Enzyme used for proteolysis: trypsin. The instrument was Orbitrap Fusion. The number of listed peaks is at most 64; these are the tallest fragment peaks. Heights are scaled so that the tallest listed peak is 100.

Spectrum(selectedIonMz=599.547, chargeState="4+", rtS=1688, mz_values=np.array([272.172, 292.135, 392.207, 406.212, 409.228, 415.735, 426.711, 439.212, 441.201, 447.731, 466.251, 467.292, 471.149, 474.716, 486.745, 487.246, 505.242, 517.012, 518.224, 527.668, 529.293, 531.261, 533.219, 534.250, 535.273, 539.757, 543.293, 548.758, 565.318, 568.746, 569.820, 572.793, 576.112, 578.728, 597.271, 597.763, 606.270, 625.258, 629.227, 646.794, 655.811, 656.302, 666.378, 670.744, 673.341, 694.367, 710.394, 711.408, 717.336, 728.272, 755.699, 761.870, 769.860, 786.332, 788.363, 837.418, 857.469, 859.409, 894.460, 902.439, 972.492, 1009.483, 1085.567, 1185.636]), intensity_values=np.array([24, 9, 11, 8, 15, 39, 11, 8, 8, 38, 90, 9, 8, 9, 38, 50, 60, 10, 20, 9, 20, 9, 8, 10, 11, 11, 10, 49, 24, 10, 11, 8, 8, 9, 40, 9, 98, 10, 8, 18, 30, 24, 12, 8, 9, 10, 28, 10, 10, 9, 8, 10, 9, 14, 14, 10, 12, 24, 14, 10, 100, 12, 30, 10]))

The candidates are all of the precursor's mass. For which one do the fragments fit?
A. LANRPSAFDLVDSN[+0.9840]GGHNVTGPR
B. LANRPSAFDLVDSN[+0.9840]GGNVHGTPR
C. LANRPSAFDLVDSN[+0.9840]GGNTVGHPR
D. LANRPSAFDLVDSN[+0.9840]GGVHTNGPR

C. The number of matched b and y ions is 16 for A, 17 for B, 20 for C and 16 for D.

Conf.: confident
Identified fragments: {"272.172": "y2", "392.207": "y3-NH3", "409.228": "y3", "439.212": "y9-NH3++", "447.731": "y9++", "466.251": "y4", "486.745": "b9++", "505.242": "y10++", "518.224": "int(PSAFD)", "539.757": "y11-H2O++", "543.293": "b10++", "548.758": "y11++", "565.318": "y5", "597.271": "y12-H2O++", "597.763": "y12-NH3++", "606.270": "y12++", "646.794": "y13-H2O++", "655.811": "y13++", "666.378": "y6", "710.394": "b7", "769.860": "y15++", "837.418": "y8", "857.469": "b8", "894.460": "y9", "972.492": "b9", "1009.483": "y10", "1085.567": "b10"}